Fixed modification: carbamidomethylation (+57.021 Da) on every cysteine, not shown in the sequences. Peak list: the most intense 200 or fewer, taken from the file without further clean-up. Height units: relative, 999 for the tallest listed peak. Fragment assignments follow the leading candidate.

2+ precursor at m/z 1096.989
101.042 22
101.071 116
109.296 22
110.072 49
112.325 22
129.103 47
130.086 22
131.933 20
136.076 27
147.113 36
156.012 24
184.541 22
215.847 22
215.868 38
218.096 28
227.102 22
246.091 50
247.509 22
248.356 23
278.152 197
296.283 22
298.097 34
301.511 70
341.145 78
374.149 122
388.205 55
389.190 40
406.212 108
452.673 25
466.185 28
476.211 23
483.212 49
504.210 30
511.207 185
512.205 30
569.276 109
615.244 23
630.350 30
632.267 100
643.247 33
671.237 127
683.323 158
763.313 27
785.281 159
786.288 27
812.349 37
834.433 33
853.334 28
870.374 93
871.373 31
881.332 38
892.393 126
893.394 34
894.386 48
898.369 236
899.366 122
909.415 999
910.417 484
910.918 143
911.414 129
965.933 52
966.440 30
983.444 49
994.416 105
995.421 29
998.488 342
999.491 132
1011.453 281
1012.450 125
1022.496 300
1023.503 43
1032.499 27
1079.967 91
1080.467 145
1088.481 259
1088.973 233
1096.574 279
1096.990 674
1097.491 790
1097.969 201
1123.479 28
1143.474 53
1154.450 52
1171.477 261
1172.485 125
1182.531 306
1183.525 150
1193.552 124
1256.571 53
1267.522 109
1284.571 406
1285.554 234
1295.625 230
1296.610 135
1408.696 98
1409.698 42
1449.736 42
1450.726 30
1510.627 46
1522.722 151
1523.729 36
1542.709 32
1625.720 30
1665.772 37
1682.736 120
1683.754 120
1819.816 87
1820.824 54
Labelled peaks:
- 147.113: y1
- 278.152: y2
- 406.212: y3
- 569.276: y4
- 683.323: y5
- 812.349: y6
- 909.415: y7
- 1022.496: y8
- 1182.531: y9
- 1295.625: y10
- 1408.696: y11
- 1522.722: y12
- 1819.816: y14
- 246.091: b2
- 374.149: b3
- 511.207: b4
- 671.237: b5
- 785.281: b6
- 898.369: b7
- 1011.453: b8
- 1171.477: b9
- 1284.571: b10
- 894.386: b14 2+
- 129.103: y1-H2O
- 130.086: y1-NH3
- 389.190: y3-NH3
- 892.393: y7-NH3
- 965.933: y15-NH3 2+
- 881.332: b7-NH3
- 994.416: b8-NH3
- 1154.450: b9-NH3
- 1267.522: b10-NH3
- 218.096: a2
- 483.212: a4
- 643.247: a5
- 870.374: a7
- 1256.571: a10
- 1088.481: precursor-NH3 2+
- 1096.990: precursor 2+
- 227.102: internal-PE
- 298.097: internal-HC
- 341.145: internal-PEN
- 504.210: internal-PENY
- 632.267: internal-PENYQ
- 763.313: internal-PENYQM
- 101.071: immonium Q
- 110.072: immonium H
- 136.076: immonium Y
- 786.288: b6 iso1
- 871.373: a7 iso1
- 893.394: y7-NH3 iso1
- 899.366: b7 iso1
- 910.417: y7 iso1
- 911.414: y7 iso2
- 966.440: y15-NH3 2+ iso1
- 995.421: b8-NH3 iso1
- 1012.450: b8 iso1
- 1023.503: y8 iso1
- 1097.491: precursor 2+ iso1
- 1172.485: b9 iso1
- 1183.525: y9 iso1
- 1409.698: y11 iso1
- 1523.729: y12 iso1
- 1820.824: y14 iso1
Putative peptide: NMQHCNLLCLPENYQMK [high]
Molecular formula: C91H145N27O28S4
Calculated monoisotopic mass: 2191.9635 Da
Share of listed intensity explained: 74%
Backbone bonds with an ion: 15 of 16
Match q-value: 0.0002
Precursor neutral mass: 2191.963 Da

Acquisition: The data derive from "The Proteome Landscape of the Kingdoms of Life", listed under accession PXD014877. For digestion, trypsin was used. Instrument: Q Exactive; fragmentation: HCD.